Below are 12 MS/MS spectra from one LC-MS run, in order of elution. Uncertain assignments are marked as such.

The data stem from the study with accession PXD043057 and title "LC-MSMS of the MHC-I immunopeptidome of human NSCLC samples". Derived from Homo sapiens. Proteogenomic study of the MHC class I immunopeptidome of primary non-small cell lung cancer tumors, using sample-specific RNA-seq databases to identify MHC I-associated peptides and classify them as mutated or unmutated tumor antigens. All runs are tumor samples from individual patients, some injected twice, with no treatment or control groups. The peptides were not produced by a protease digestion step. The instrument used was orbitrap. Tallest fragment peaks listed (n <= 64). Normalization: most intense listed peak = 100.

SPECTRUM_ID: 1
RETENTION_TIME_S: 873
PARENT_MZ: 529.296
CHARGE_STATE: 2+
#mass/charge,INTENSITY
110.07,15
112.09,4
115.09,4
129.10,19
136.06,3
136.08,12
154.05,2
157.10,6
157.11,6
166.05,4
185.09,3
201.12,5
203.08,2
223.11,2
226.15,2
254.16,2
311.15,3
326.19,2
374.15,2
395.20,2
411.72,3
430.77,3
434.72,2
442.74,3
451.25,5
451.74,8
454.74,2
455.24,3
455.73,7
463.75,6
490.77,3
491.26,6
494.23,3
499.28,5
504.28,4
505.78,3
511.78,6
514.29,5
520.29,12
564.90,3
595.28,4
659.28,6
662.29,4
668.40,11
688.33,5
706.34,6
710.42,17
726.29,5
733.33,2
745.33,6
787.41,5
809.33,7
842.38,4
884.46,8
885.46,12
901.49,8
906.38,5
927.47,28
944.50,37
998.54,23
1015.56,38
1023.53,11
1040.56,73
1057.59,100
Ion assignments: p (1057.59) | b6 (710.42) | p-H2O++ (520.29) | y8-NH3 (884.46) | y8 (901.49) | b8++ (463.75) | y2-H2O (201.12) | y7-NH3 (787.41) | y8++ (451.25) | y4 (504.28) | R-NH3 immonium (112.09) | b8-NH3++ (455.24) | b7-NH3++ (411.72) | y8-NH3++ (442.74) | b2 (254.16) | b8-H2O++ (454.74)
Putative peptide: RPSGRRESL
Posterior probability: 90%

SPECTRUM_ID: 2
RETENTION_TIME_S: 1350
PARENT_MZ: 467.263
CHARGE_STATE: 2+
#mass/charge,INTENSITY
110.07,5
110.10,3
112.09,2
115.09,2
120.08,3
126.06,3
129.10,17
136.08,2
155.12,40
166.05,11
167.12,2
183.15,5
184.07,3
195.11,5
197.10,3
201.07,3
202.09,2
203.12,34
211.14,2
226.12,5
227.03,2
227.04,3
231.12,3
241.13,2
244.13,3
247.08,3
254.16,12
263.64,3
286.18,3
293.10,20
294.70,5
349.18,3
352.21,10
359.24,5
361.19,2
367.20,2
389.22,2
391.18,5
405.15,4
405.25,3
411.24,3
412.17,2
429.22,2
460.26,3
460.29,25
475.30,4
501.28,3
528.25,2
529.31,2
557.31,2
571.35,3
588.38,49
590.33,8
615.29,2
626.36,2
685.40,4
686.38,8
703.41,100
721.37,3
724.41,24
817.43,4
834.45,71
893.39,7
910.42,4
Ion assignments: y6 (703.41) | y7 (834.45) | y5 (588.38) | a2 (203.12) | y4 (460.29) | y6++ (352.21) | y6-NH3 (686.38) | y3 (359.24) | y5++ (294.70) | y6-H2O (685.40) | y7-NH3 (817.43) | y5-NH3++ (286.18) | DKTR internal (501.28) | b2 (231.12) | y5-NH3 (571.35) | DK internal (244.13) | MD internal (247.08) | R-NH3 immonium (112.09)
Putative peptide: VMDKTRAL
Posterior probability: 95%

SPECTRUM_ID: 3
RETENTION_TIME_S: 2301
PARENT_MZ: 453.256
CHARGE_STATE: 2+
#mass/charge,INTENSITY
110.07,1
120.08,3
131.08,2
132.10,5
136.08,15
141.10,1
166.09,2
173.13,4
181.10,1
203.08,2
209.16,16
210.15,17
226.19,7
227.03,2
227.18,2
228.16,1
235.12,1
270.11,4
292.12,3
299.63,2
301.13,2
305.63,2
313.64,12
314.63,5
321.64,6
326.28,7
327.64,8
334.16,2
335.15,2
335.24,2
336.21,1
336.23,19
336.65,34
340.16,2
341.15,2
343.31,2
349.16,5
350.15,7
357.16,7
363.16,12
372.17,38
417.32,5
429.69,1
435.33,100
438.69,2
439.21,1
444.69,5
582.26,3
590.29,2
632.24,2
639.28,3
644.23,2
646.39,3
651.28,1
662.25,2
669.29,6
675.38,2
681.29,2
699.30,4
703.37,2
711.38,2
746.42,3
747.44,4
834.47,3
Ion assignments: y1 (132.10) | y7 (747.44) | y6 (646.39) | y8 (834.47) | b7 (703.37) | a2 (131.08) | a7 (675.38) | b6 (590.29)
Putative peptide: ASTSRSLAL
Posterior probability: 85%

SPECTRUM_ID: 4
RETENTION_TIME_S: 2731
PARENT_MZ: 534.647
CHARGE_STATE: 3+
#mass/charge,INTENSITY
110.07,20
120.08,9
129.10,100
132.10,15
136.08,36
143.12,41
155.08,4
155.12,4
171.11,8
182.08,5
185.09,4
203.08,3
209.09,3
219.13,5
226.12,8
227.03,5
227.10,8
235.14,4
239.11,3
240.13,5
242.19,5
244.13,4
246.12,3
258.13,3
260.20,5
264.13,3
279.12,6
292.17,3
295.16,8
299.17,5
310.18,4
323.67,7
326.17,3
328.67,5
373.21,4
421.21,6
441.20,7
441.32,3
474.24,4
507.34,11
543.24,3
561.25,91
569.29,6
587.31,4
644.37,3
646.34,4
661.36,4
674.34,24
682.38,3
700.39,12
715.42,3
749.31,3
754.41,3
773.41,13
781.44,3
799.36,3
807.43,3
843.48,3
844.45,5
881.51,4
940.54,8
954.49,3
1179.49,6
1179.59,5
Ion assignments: a2 (143.12) | Y immonium (136.08) | y1 (132.10) | y6 (700.39) | b2 (171.11) | PEVD internal (441.20) | PEVDK internal (569.29) | y2-H2O (242.19) | b3 (299.17) | y2 (260.20) | b6 (661.36) | y6-H2O (682.38) | KALK internal (441.32) | PEV internal (326.17)
Putative peptide: GIQYKALKPEVDKL
Posterior probability: 90%

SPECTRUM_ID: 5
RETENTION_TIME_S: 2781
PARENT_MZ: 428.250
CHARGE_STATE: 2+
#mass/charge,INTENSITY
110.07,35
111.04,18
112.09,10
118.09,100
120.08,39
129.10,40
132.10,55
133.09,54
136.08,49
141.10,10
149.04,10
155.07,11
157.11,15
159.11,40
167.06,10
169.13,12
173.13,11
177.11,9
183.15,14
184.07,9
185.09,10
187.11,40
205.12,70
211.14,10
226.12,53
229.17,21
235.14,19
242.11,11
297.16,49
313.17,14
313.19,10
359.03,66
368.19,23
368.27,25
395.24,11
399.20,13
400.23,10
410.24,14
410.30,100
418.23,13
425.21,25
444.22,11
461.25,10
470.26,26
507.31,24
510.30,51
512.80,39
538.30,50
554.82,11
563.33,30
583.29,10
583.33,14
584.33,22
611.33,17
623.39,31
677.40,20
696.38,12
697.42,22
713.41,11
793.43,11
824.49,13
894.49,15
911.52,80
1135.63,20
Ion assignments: y1 (118.09) | y2 (205.12) | a6 (510.30) | b6 (538.30) | y2-H2O (187.11) | b4 (410.24) | a2 (183.15) | b2 (211.14)
Putative peptide: IPQAAGLSV
Posterior probability: 90%

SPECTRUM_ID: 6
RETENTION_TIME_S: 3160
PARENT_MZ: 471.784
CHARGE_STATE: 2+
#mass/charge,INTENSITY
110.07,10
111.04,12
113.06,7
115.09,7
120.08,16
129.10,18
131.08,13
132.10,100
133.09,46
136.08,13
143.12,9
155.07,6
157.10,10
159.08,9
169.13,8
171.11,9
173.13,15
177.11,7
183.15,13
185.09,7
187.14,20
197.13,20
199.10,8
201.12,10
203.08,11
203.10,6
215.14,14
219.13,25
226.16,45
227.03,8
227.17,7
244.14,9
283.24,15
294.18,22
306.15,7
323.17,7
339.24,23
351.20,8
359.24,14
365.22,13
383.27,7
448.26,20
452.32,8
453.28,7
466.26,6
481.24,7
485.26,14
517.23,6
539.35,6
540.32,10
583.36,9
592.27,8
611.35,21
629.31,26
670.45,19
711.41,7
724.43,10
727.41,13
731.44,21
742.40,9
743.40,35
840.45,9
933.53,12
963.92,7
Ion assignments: y1 (132.10) | y2 (219.13) | PKI internal (339.24) | b6 (611.35) | y6 (670.45) | a2 (131.08) | y2-H2O (201.12) | b7 (724.43) | b2 (159.08) | a6 (583.36) | PKIL internal (452.32) | b5-NH3 (481.24) | NPKI internal (453.28) | PKILS internal (539.35)
Putative peptide: ASNPKILSL
Posterior probability: 90%

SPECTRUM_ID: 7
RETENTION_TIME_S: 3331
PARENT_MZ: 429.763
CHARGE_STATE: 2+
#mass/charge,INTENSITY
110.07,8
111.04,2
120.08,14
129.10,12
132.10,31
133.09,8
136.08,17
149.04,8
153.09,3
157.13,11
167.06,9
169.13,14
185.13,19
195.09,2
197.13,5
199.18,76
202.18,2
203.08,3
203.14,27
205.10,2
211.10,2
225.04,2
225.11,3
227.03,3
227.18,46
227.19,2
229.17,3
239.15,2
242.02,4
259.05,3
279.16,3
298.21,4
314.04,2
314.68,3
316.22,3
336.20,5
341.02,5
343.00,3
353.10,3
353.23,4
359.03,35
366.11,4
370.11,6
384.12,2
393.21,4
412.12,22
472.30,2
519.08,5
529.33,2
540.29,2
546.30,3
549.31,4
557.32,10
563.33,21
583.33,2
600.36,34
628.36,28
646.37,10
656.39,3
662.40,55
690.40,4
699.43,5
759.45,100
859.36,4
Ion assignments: y7 (759.45) | y6 (662.40) | y1 (132.10) | PVRFGA internal (628.36) | y2 (203.14) | y5 (563.33) | y2-H2O (185.13) | F immonium (120.08) | a2 (169.13) | PVRFG internal (557.32) | b2 (197.13) | PVR internal (353.23) | y5-NH3 (546.30) | b6 (656.39)
Putative peptide: VPVRFGAL
Posterior probability: 90%

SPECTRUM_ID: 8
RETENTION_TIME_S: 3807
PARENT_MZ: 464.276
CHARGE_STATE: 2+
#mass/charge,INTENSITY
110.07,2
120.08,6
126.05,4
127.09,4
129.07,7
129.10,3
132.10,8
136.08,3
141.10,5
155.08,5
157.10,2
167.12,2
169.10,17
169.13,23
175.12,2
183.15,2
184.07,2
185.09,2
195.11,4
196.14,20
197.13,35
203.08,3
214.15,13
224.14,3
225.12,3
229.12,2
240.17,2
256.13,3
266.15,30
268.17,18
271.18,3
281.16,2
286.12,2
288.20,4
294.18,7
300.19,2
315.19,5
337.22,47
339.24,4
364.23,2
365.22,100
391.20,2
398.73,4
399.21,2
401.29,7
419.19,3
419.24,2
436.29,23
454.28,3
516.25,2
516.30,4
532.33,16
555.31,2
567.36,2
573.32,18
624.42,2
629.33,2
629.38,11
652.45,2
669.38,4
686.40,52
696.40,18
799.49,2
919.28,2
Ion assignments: y6 (686.40) | IGP internal (268.17) | y4 (532.33) | a2 (214.15) | y5 (629.38) | y1 (132.10) | y3 (401.29) | y5++ (315.19) | b7++ (398.73) | y6-NH3 (669.38) | y2 (288.20) | b2-NH3 (225.12) | b2-H2O (224.14) | a3 (271.18) | y7 (799.49) | GPM internal (286.12) | b3-H2O (281.16) | IGPM internal (399.21)
Putative peptide: QIGPMLRL
Posterior probability: 99%

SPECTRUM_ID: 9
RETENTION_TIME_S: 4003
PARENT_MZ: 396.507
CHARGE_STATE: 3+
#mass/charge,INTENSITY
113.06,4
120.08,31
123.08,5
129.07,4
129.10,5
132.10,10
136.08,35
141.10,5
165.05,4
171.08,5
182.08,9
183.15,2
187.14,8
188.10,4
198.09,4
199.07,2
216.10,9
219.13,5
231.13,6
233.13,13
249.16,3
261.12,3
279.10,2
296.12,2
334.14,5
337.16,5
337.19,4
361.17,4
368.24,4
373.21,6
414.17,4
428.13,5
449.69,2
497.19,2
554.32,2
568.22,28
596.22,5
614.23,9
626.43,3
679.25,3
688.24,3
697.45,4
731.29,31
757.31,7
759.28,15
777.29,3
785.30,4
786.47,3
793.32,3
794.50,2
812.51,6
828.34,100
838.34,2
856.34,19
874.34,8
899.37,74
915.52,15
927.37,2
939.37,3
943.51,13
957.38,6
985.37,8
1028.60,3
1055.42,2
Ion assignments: none made
Putative peptide: unknown

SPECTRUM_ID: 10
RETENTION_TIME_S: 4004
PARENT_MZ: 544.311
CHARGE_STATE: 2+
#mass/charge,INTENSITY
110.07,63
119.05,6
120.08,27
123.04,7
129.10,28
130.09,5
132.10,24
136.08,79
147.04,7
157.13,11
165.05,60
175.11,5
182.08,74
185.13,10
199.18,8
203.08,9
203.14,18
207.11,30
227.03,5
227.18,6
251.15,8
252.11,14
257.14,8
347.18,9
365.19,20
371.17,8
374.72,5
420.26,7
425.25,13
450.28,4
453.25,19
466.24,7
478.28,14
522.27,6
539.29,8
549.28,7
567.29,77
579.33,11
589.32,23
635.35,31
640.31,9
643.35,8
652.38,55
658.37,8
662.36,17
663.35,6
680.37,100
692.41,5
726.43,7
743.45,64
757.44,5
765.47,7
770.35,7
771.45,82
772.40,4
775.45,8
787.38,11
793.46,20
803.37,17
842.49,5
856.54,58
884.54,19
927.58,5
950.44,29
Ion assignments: b6 (680.37) | Y immonium (136.08) | b5 (567.29) | y1 (182.08) | H immonium (110.07) | a6 (652.38) | b7 (793.46) | LHN internal (365.19) | b4 (453.25) | b6-H2O (662.36) | LHNL internal (478.28) | a4 (425.25) | a5 (539.29) | b7-H2O (775.45) | TLHN internal (466.24) | a7 (765.47) | b5-H2O (549.28) | b6-NH3 (663.35) | a2 (175.11)
Putative peptide: TTLHNLLLY
Posterior probability: 95%

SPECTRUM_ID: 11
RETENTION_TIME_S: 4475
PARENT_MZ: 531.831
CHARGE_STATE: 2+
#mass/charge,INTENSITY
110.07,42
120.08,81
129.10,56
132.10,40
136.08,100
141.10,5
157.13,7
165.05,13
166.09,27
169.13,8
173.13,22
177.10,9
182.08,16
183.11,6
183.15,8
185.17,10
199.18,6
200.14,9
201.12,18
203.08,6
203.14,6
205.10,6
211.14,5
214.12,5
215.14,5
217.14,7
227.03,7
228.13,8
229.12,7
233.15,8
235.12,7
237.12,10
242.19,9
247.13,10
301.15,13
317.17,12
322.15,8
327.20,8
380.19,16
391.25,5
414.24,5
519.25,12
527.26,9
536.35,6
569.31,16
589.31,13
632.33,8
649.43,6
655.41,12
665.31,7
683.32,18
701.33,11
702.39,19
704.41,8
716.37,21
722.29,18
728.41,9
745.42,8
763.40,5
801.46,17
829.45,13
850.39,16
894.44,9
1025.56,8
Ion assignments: Y immonium (136.08) | y1 (132.10) | a2 (173.13) | b2 (201.12) | SNV internal (301.15) | b6 (655.41) | NVL internal (327.20) | y4 (536.35) | b2-H2O (183.11) | y5 (649.43) | b4 (414.24)
Putative peptide: ISNVLKLYL
Posterior probability: 90%

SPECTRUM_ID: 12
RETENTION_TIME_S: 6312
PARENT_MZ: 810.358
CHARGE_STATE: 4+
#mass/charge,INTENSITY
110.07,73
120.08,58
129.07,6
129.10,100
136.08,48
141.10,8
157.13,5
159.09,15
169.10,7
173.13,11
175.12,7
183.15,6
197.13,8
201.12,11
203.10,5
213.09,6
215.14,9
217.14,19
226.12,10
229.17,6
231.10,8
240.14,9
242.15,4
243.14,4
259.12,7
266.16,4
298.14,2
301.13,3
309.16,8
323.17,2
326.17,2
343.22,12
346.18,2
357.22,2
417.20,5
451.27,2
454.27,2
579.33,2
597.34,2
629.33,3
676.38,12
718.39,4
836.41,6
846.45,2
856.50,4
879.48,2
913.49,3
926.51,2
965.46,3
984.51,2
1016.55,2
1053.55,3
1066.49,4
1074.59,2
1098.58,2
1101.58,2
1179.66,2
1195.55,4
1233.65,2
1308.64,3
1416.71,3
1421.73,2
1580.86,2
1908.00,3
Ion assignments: none made
Putative peptide: none found